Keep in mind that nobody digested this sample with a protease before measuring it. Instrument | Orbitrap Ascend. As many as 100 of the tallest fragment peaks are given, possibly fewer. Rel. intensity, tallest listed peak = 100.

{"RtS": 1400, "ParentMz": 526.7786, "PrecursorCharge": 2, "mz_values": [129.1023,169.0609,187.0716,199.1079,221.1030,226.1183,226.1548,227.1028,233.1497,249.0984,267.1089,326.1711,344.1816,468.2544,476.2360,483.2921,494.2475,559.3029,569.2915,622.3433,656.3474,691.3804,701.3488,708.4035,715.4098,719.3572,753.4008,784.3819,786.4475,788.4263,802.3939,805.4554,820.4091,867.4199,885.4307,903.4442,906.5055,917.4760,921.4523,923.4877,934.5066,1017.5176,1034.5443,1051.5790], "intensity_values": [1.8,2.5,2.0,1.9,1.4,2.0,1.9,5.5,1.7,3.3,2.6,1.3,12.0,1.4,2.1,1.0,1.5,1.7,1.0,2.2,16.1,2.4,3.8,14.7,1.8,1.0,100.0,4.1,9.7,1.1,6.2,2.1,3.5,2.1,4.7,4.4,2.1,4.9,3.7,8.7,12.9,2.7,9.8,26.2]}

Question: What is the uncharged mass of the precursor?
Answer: 1051.543 Da [(m/z − 1.00728) × 2].

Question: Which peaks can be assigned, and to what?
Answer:
m/z 233.1497: y2
m/z 249.0984: b2-H2O
m/z 267.1089: b2
m/z 476.2360: b4-H2O
m/z 494.2475: b4
m/z 559.3029: y5
m/z 701.3488: b6-H2O
m/z 715.4098: y6
m/z 719.3572: b6
m/z 786.4475: y7
m/z 802.3939: b7-H2O
m/z 820.4091: b7
m/z 903.4442: b8-H2O
m/z 921.4523: b8

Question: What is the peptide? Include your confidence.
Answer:
1) EHARPQTTL | 0.99
Looks chimeric with: KPKEPQPEV, charge 2, m/z 526.29; its peaks: b2 226.1548, y3 344.1816, b4 483.2921, y5 569.2915, b6 708.4035, b7 805.4554, y8 923.4877